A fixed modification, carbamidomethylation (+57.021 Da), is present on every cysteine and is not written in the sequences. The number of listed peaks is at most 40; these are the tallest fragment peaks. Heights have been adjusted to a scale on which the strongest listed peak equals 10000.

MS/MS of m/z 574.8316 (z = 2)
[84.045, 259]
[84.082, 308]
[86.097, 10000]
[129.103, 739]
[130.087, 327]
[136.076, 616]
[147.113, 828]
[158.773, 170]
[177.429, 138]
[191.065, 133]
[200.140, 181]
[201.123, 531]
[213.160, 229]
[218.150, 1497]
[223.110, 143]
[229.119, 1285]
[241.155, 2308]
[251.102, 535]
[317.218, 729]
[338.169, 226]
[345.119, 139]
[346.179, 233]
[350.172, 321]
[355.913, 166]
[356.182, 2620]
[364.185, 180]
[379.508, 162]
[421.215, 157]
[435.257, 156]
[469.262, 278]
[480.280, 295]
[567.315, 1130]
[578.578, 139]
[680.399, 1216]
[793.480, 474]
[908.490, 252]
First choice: [+27.9949]-VLDLISYVAK 85%
PTMs: formylation on the N-terminus
Elemental formula: C54H89N11O16
Monoisotopic mass: 1147.6489 Da
Precursor error: -0.2 ppm
Backbone bonds with an ion: 8 of 9
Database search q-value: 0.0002
From protein: Glyceraldehyde-3-phosphate dehydrogenase (GPD, Q8WZN0)
Organism: Sordaria macrospora
Stretches of unproven order: V1-L2
Fragment ions: 84.08: K-NH3 immonium, 86.10: L/I immonium, 129.10: y1-H2O, 130.09: y1-NH3, 136.08: Y immonium, 147.11: y1, 200.14: y2-H2O, 201.12: y2-NH3, 213.16: a2, 218.15: y2, 223.11: internal SY-CO, 229.12: internal LD, 241.16: b2, 251.10: internal SY, 317.22: y3, 338.17: b3-H2O, 346.18: internal ISY-H2O, 350.17: internal SYV, 356.18: b3, 364.19: internal ISY, 469.26: b4, 480.28: y4, 567.32: y5, 680.40: y6, 793.48: y7

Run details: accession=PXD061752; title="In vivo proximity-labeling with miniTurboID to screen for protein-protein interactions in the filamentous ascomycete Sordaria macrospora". This one is from Sordaria macrospora. Recorded for this sample: material: mycelium, biotin affinity-enriched proteins; medium: Biomalt maize medium. Digested with trypsin. Source instrument: Q Exactive HF. Where isotope peaks gave a fragment's charge, it was converted to its singly charged m/z.